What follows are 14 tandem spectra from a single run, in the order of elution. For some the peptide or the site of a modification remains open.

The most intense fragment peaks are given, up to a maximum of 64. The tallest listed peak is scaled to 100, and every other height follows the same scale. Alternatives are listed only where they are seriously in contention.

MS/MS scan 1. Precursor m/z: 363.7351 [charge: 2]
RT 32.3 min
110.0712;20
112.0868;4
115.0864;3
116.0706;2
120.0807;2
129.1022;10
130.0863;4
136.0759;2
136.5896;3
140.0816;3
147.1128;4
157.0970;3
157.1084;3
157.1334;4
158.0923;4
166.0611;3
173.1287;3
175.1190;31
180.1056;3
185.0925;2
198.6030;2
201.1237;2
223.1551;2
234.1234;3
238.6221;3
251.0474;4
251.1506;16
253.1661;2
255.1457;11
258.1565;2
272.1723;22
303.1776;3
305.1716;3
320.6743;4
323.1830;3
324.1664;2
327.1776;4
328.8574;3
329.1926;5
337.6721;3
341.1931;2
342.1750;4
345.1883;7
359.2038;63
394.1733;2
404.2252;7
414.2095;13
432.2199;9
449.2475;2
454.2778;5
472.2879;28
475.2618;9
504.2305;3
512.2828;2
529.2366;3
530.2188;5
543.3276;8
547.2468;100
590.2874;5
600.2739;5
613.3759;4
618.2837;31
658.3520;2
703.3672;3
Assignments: -
Possible peptides: not identified
Seems to contain ions of: RTSSDALSPR (3+), giving 175.1190 is y1; 258.1565 is b2; 272.1723 is y2; 345.1883 is b3; 359.2038 is y3; 432.2199 is b4; 472.2879 is y4; 543.3276 is y5; 547.2468 is b5; 618.2837 is b6; 658.3520 is y6

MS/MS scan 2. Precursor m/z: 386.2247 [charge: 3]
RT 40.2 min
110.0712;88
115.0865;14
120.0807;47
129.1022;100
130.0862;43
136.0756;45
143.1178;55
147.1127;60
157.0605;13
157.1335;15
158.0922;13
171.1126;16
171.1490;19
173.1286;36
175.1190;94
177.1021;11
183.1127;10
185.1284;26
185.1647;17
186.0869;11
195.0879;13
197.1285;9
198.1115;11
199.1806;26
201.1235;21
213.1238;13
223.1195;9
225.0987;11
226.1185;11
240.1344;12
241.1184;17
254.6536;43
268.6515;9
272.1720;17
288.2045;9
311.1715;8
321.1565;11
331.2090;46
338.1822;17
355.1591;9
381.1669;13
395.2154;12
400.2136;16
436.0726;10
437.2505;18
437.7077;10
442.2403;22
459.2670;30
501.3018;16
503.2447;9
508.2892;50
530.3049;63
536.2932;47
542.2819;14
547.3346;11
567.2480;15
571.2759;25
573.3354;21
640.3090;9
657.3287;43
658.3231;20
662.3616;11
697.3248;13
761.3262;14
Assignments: 175.1190 is y1 +R; 338.1822 is y2 +Y; 437.2505 is y3 +V; 508.2892 is y4 +A; 536.2932 is b4; 268.6515 is b4++; 158.0922 is y1-NH3; 321.1565 is y2-NH3; 110.0712 is imm H; 136.0756 is imm Y
Possible peptides:
  IREHLAVYR - probable, 90%
Error: +0.9 ppm

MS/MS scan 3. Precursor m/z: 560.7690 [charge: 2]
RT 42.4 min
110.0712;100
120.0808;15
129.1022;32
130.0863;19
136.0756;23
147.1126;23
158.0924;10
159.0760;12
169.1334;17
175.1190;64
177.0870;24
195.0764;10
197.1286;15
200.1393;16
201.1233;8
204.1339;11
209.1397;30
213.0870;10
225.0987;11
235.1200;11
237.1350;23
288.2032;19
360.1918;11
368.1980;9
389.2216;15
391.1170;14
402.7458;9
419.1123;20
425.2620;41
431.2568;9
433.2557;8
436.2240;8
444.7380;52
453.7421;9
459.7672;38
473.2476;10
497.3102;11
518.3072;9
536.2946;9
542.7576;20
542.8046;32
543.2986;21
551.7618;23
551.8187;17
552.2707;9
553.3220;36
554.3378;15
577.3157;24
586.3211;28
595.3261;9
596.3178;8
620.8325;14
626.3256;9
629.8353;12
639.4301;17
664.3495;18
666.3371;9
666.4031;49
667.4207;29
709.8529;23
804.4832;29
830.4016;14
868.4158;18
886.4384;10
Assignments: -
Possible peptides: no peptide assigned

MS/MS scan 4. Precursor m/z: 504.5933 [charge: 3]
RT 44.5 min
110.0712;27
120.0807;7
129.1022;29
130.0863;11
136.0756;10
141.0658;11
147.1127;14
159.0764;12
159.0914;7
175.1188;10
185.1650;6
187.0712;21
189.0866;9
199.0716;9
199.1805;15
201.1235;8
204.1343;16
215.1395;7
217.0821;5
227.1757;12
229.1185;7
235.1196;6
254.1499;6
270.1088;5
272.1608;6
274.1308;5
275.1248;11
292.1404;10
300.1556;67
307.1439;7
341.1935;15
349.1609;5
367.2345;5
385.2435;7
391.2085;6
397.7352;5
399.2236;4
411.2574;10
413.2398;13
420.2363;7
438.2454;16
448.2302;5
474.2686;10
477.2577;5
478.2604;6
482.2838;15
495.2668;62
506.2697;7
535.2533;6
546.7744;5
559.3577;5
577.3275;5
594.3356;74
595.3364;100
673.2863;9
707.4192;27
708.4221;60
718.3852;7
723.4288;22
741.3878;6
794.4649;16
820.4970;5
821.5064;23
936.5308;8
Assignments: 147.1127 is y1 +K; 307.1439 is y2 +C[Carbamidomethyl]; 535.2533 is y4 +DI; 741.3878 is b6; 546.7744 is b9++ +HVD; 129.1022 is y1-H2O; 130.0863 is y1-NH3; 215.1395 is a2; 110.0712 is imm H
Possible peptides:
  EIDRINHVDIC[Carbamidomethyl]K - favoured, 80%
Likely also present: ADLLVGPHGK (2+), giving 187.0712 is b2; 204.1343 is y2; 300.1556 is b3; 341.1935 is y3; 413.2398 is b4; 438.2454 is y4; 495.2668 is y5; 594.3356 is y6; 707.4192 is y7; 820.4970 is y8

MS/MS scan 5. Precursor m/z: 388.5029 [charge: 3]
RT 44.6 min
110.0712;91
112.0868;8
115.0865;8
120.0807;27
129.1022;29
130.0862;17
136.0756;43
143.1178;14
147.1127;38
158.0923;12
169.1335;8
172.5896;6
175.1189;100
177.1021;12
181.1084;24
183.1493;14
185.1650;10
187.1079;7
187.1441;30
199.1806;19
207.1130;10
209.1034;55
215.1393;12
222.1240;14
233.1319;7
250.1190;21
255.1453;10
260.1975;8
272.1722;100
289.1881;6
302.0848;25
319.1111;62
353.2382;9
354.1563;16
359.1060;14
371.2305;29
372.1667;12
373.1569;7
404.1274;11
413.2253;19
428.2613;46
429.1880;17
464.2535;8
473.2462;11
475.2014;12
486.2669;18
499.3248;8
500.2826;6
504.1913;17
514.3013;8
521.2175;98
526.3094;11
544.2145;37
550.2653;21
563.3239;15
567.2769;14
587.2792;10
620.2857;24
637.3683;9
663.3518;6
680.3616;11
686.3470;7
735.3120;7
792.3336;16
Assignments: -
Possible peptides: unassigned

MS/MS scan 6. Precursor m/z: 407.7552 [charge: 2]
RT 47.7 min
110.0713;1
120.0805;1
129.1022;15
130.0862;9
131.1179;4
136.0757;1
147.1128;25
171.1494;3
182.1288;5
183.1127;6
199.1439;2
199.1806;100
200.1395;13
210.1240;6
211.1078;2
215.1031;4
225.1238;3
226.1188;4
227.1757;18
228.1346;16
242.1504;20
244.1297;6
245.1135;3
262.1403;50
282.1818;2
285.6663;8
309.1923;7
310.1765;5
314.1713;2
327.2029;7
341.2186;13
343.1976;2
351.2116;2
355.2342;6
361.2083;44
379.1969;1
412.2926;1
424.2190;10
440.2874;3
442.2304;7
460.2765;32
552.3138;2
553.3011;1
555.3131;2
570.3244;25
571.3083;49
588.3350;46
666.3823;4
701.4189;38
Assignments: 147.1128 is y1 +K; 262.1403 is y2 +D; 361.2083 is y3 +V; 460.2765 is y4 +V; 588.3350 is y5 +Q; 701.4189 is y6 +L; 351.2116 is y6++; 227.1757 is b2 +LL; 355.2342 is b3 +Q; 129.1022 is y1-H2O; 130.0862 is y1-NH3; 244.1297 is y2-H2O; 245.1135 is y2-NH3; 343.1976 is y3-H2O; 570.3244 is y5-H2O; 571.3083 is y5-NH3; 285.6663 is y5-H2O++; 199.1806 is a2; 171.1494 is int. VV-CO; 199.1439 is int. VV; 200.1395 is int. QV-CO; 215.1031 is int. VD; 228.1346 is int. QV; 242.1504 is int. LQ; 314.1713 is int. VVD; 327.2029 is int. QVV; 341.2186 is int. LQV; 440.2874 is int. LQVV; 442.2304 is int. QVVD
Possible peptides:
  LLQVVDK - probable, 95%
Error: -0.2 ppm

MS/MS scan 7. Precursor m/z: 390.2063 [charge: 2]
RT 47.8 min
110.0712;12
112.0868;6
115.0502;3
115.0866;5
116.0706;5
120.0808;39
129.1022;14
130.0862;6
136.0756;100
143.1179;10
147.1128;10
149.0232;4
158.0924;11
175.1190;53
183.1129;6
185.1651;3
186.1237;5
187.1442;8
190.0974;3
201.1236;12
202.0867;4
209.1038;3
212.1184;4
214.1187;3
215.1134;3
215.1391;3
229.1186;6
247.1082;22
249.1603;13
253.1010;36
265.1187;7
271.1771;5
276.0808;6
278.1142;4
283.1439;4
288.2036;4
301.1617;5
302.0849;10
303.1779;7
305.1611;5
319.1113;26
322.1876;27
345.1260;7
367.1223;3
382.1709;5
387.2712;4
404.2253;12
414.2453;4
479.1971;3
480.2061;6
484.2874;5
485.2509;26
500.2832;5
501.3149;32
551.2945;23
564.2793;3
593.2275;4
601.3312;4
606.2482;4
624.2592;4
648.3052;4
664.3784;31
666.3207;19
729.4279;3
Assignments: 175.1190 is y1 +R; 303.1779 is y3 +AG; 404.2253 is y4 +T; 551.2945 is y5 +F; 666.3207 is y6 +D; 229.1186 is b2 +LD; 158.0924 is y1-NH3; 215.1134 is y2-NH3; 648.3052 is y6-H2O; 201.1236 is a2; 112.0868 is imm R-NH3; 120.0808 is imm F
Possible peptides:
  LDFTAGR - favoured, 80%

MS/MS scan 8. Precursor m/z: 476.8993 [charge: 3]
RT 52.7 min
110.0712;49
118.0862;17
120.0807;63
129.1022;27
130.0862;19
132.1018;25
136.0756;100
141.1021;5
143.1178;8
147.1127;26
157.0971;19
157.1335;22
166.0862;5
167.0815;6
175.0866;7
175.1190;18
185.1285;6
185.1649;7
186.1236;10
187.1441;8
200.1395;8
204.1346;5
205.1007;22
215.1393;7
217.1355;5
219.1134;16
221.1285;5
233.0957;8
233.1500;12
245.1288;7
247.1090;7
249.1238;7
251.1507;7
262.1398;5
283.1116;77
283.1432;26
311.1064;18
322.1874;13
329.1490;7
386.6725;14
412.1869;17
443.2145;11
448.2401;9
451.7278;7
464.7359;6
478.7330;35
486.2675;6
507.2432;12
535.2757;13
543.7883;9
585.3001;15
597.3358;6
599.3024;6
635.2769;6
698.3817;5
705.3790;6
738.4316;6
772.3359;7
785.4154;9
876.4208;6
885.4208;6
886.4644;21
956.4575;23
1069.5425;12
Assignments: 147.1127 is y1 +K; 262.1398 is y2 +D; 448.2401 is y4 +SV; 585.3001 is y5 +H; 698.3817 is y6 +I; 785.4154 is y7 +S; 886.4644 is y8 +T; 412.1869 is b3 +YFT; 129.1022 is y1-H2O; 130.0862 is y1-NH3; 283.1432 is a2; 110.0712 is imm H; 120.0807 is imm F; 136.0756 is imm Y
Possible peptides:
  YFTMTSIHSVDK - secure, 99%
Error: +0.4 ppm

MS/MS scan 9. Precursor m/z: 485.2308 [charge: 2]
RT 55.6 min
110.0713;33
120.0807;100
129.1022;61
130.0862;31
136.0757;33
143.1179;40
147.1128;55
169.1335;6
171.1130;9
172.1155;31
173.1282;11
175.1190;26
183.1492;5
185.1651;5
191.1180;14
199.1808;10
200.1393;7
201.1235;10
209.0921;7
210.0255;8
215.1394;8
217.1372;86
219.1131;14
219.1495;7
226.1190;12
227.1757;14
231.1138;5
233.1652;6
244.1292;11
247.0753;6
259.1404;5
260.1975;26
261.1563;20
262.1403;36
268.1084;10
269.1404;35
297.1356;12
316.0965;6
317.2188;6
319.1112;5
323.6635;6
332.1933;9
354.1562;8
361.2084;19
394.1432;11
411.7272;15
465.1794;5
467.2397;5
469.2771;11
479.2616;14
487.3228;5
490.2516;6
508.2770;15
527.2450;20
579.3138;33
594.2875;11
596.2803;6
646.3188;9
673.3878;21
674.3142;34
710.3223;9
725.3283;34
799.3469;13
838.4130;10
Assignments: 147.1128 is y1 +K; 261.1563 is y2 +N; 332.1933 is y3 +A; 479.2616 is y4 +F; 594.2875 is y5 +D; 725.3283 is y6 +M; 838.4130 is y7 +I; 129.1022 is y1-H2O; 130.0862 is y1-NH3; 244.1292 is y2-NH3; 217.1372 is a2; 394.1432 is int. MDF; 465.1794 is int. MDFA; 120.0807 is imm F
Possible peptides:
  MIMDFANK - secure, 99%
Error: +1.1 ppm

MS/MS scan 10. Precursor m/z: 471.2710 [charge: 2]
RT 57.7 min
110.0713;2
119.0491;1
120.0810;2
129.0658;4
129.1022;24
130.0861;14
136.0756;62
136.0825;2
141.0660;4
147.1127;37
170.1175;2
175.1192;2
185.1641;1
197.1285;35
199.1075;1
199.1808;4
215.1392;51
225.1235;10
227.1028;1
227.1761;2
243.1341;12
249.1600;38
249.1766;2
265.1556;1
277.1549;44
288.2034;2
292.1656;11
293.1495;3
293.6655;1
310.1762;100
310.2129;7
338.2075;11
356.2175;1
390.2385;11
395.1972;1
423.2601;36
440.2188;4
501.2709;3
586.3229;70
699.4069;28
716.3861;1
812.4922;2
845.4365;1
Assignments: 147.1127 is y1 +K; 310.1762 is y2 +Y; 423.2601 is y3 +I; 586.3229 is y4 +Y; 293.6655 is y4++; 699.4069 is y5 +I; 812.4922 is y6 +L; 243.1341 is b2 +EL; 356.2175 is b3 +I; 129.1022 is y1-H2O; 130.0861 is y1-NH3; 292.1656 is y2-H2O; 293.1495 is y2-NH3; 225.1235 is b2-H2O; 338.2075 is b3-H2O; 501.2709 is b4-H2O; 215.1392 is a2; 199.1808 is int. LI-CO; 227.1761 is int. LI; 249.1600 is int. IY-CO; 277.1549 is int. IY; 390.2385 is int. LIY; 440.2188 is int. YIY; 136.0756 is imm Y
Possible peptides:
  ELIYIYK - secure, 98%
Error: +0.5 ppm

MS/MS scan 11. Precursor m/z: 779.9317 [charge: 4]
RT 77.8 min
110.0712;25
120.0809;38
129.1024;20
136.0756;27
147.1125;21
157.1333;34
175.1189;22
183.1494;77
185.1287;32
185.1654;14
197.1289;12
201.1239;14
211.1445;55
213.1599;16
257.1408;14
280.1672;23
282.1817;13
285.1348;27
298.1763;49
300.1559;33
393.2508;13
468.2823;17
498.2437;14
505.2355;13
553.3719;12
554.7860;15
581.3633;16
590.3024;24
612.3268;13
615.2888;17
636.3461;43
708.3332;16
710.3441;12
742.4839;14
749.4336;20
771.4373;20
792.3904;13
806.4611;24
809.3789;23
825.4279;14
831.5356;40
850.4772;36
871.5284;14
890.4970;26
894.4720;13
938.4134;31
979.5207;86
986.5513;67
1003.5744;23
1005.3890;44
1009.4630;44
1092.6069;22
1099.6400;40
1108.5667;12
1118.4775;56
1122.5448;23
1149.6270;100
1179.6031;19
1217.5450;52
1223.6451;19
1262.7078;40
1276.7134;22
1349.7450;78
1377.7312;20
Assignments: -
Possible peptides: not identified

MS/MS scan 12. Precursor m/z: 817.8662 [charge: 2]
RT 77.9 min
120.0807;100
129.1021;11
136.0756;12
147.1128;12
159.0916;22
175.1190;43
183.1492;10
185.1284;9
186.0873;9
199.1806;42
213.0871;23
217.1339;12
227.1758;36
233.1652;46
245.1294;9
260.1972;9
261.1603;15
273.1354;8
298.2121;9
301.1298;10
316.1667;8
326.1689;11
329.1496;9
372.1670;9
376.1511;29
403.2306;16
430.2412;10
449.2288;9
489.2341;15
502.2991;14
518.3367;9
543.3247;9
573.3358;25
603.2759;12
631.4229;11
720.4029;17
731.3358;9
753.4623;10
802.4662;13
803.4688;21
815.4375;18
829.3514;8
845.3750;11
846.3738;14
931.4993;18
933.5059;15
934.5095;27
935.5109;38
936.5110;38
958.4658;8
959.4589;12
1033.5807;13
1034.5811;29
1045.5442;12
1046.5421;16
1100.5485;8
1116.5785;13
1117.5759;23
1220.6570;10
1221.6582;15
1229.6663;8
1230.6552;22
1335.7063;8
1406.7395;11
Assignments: -
Possible peptides: none found
Seems to contain ions of: M[Oxidation]DIINWSADPIDFVSNALSPAR (3+), giving 175.1190 is y1; 376.1511 is b3; 430.2412 is y4; 489.2341 is b4; 543.3247 is y5; 815.4375 is y8

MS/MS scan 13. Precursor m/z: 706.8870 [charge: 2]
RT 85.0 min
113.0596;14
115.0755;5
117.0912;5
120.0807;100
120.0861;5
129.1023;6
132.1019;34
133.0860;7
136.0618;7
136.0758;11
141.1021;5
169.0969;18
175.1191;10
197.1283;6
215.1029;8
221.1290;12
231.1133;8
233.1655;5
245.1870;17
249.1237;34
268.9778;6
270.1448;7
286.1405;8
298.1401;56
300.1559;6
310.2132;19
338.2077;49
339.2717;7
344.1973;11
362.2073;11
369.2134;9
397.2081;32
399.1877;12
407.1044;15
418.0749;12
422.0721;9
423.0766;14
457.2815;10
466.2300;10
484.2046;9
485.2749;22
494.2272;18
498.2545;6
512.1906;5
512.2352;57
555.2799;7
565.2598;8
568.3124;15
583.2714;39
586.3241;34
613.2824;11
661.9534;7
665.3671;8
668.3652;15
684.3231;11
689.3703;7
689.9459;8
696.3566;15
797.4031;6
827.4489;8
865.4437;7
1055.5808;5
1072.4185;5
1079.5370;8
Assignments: -
Possible peptides: no confident match

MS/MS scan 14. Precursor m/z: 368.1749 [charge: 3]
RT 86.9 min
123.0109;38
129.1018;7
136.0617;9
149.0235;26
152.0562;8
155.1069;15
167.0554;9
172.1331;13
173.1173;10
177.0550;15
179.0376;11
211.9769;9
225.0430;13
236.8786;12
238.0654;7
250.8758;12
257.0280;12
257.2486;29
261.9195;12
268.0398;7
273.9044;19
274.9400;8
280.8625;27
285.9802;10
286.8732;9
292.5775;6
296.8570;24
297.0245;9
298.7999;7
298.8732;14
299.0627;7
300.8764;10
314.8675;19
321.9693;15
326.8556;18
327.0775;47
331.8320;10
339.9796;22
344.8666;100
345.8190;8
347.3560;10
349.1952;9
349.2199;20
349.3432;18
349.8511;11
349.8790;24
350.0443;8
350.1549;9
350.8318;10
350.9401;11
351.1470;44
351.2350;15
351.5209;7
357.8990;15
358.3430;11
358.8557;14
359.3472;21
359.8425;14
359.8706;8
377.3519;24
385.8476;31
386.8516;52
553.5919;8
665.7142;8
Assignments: -
Possible peptides: no reliable match

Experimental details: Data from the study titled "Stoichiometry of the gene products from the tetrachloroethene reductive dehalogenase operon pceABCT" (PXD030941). Derived from Dehalobacter restrictus. The peptides come from proteins digested with trypsin. Spectra were recorded on Orbitrap Exploris 480 using HCD fragmentation.